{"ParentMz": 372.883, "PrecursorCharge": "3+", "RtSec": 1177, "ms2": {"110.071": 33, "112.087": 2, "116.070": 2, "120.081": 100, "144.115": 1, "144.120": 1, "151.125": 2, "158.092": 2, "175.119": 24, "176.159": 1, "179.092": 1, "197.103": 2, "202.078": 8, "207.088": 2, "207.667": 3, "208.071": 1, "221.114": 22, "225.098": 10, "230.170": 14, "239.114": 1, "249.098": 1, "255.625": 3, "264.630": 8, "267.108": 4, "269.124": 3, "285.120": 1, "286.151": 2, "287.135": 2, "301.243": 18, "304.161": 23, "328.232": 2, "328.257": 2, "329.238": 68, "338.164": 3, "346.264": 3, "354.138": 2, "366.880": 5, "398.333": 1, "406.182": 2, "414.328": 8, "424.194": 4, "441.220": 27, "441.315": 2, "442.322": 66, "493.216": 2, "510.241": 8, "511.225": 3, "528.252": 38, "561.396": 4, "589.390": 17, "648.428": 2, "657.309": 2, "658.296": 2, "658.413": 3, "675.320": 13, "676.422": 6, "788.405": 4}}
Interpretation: (tmt)-VIFSHER
Estimated confidence: 0.99
Calculated monoisotopic mass: 1115.6290 Da; Share of listed intensity explained: 94%; Backbone bonds with an ion: 6 of 6; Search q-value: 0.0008; Order not fixed by the main ion series: none
Peak assignments: imm. F = 120.081; b1 = 329.238; b2 = 442.322; y4 = 528.252; imm. H = 110.071; y3 = 441.220; y1 = 175.119; y2 = 304.161; y3(2+) = 221.114; a1 = 301.243; b3 = 589.390; cleaved tag = 230.170; y5 = 675.320; internal SH = 225.098; y4(2+) = 264.630; y4-H2O = 510.241; a2 = 414.328; b4 = 676.422; parent-H2O(3+) = 366.880; y3-NH3 = 424.194; y6 = 788.405; a3 = 561.396; internal HE = 267.108; y4-NH3 = 511.225; b4-H2O = 658.413; y5(2+) = 338.164; y4-H2O(2+) = 255.625; imm. R-NH3 = 112.087; y2-NH3 = 287.135; y2-H2O = 286.151; internal SHE = 354.138; a4 = 648.428; internal SH-CO = 197.103; y5-H2O = 657.309; y5-NH3 = 658.296; internal SH-H2O = 207.088; y1-NH3 = 158.092; internal HE-H2O = 249.098; internal HE-CO = 239.114

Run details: The sample derives from Chryseobacterium sp. P567. The sample was digested using trypsin. Spectra were recorded on Orbitrap Exploris 480 using HCD fragmentation.